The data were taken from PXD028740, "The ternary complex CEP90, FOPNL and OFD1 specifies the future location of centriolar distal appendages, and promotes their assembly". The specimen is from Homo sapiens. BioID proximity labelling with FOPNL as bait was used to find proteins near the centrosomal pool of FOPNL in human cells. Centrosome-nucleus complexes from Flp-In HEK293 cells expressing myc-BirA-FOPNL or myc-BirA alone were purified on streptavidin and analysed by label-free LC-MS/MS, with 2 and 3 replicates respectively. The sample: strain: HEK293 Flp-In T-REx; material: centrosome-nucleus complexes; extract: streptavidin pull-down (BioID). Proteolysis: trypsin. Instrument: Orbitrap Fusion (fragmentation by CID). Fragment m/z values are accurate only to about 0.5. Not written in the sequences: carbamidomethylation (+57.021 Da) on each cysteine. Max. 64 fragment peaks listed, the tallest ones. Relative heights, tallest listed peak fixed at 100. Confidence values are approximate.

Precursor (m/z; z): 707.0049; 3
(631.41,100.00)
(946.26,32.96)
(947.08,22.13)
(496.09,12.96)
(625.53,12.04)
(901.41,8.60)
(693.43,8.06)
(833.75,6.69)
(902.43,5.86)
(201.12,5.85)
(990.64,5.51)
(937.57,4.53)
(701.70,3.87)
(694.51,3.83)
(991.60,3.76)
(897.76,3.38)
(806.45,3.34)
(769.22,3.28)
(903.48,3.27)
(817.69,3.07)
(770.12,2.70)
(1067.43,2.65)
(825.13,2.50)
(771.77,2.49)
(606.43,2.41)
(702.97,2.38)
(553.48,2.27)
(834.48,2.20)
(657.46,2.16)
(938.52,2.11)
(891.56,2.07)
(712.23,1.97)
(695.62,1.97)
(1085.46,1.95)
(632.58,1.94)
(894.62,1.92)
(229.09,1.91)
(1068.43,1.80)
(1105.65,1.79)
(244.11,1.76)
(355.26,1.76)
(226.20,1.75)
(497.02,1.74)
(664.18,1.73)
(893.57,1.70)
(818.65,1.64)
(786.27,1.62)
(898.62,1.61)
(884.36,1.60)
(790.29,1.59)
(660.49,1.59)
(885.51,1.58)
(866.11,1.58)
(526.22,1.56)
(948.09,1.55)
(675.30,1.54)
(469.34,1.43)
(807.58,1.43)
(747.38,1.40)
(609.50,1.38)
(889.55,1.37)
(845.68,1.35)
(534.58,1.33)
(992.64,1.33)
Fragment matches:
631.41,y(17)^3
946.26,y(17)^2
496.09,y(9)^2
693.43,y(6)
833.75,y(15)^2
201.12,a(2)
990.64,y(9)
694.51,y(6) 13C
991.60,y(9) 13C
897.76,y(16)^2
806.45,y(7)
769.22,y(14)^2
606.43,y(5)
702.97,y(13)-H2O^2
553.48,y(10)^2
657.46,b(12)^2
807.58,y(7) 13C
Candidate peptides: {"EVPQENGMEDPSISFSKPK": "99%"}
Modified residues: none | Theoretical neutral mass: 2117.9939 Da | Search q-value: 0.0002 | From protein: Nucleolar protein 56 (NOP56, O00567) | Observed mass: 2117.993 Da | Specificity: one end was not made by the enzyme | Order not shown by the fragments: E1-V2, N6-E9, P11-S12, F15-K19